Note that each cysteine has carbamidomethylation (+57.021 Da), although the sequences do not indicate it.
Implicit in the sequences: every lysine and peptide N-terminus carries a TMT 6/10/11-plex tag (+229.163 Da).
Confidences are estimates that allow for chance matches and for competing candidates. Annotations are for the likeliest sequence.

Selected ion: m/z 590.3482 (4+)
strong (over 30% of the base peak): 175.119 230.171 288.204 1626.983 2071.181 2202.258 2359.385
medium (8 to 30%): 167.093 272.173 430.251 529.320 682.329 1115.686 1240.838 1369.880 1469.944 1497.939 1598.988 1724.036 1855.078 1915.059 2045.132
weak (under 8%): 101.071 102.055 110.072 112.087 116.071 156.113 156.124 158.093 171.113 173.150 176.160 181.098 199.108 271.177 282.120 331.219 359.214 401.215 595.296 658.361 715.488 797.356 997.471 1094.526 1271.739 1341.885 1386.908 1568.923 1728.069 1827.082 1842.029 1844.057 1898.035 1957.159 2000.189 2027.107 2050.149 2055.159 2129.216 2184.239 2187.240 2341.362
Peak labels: y1 at 175.119 | y2 at 288.204 | b1 at 359.214 | b2 at 430.251 | b3 at 529.320 | b4 at 658.361 | b7 at 1271.739 | b9 at 1728.069 | b12 at 2071.181 | y1-NH3 at 158.093 | y2-NH3 at 271.177 | a1 at 331.219 | immonium Q at 101.071 | immonium E at 102.055 | immonium R-NH3 at 112.087 | whole tag at 230.171
Sequence: EAVEQQKVKNNDLR
Assignment confidence: 0.99
Runners-up: n/a
Mods: only the fixed ones | Molecular formula: C93[13C]12H179N26[15N]3O31 | Theoretical neutral mass: 2357.3635 Da | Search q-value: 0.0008 | Source protein: Ribosome-binding protein 1 (RRBP1, Q9P2E9) | Residues: 1008-1021 | Organism: Homo sapiens | Measured neutral mass: 2357.364 Da

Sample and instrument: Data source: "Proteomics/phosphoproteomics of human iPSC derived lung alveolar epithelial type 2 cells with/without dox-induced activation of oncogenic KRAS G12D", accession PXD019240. The material is from Homo sapiens. The sample: strain: iPSC line with NKX2-1 GFP and SFTPC tdTomato reporters; material: iPSC-derived alveolar epithelial type 2 cells; genotype: doxycycline-inducible KRAS G12D in AAVS1; extract: whole proteome; tmt mix: doxycycline vs vehicle. Digestion of the proteins employed trypsin. Note that the instrument was Q Exactive HF-X. Where isotope peaks gave a fragment's charge, it was converted to its singly charged m/z.